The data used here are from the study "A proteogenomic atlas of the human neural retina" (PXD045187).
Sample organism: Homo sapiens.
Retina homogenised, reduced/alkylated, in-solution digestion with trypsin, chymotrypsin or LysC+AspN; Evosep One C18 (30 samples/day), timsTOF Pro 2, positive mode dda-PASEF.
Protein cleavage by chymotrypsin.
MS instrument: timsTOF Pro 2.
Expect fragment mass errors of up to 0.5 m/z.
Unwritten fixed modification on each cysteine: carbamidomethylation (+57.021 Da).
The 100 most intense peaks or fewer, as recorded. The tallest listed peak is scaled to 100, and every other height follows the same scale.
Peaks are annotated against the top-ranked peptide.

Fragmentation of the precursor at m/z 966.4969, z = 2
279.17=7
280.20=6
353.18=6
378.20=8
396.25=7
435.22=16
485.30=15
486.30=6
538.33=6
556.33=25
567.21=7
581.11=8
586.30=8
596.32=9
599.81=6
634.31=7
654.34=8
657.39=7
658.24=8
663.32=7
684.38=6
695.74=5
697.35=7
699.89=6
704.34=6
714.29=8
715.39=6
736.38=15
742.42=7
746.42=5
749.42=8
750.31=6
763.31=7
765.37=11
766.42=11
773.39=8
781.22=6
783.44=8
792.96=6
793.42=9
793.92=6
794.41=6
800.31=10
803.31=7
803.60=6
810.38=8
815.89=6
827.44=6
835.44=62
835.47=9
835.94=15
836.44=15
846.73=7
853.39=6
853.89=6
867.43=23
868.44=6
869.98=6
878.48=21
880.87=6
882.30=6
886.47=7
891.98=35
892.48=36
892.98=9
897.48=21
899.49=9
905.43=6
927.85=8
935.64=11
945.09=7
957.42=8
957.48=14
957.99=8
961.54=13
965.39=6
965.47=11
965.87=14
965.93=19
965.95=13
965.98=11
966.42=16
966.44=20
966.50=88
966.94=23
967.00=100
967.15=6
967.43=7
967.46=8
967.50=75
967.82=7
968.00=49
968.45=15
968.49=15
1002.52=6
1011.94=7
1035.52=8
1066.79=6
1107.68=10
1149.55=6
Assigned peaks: 378.20: y3, 435.22: y4, 663.32: y6, 810.38: y7, 1035.52: y9, 1149.55: y10, 867.43: y17(2+), 485.30: b5, 556.33: b6, 783.44: b9, 897.48: b10, 835.44: b17(2+), 891.98: b18(2+), 396.25: b4-H2O, 538.33: b6-H2O, 596.32: b7-NH3, 765.37: b9-H2O, 957.48: p-H2O(2+), 486.30: b5 M+1
First choice: VVTNAAGGLNPKFEVGDIM (prob. 0.99)
PTMs: none | Monoisotopic mass: 1930.9822 Da | Mass error: -1.6 ppm | Intensity explained: 23% | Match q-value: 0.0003 | Observed mass: 1930.979 Da | Residues whose order the peaks leave open: T3-A5, G7-L9, P11-K12, E14-V15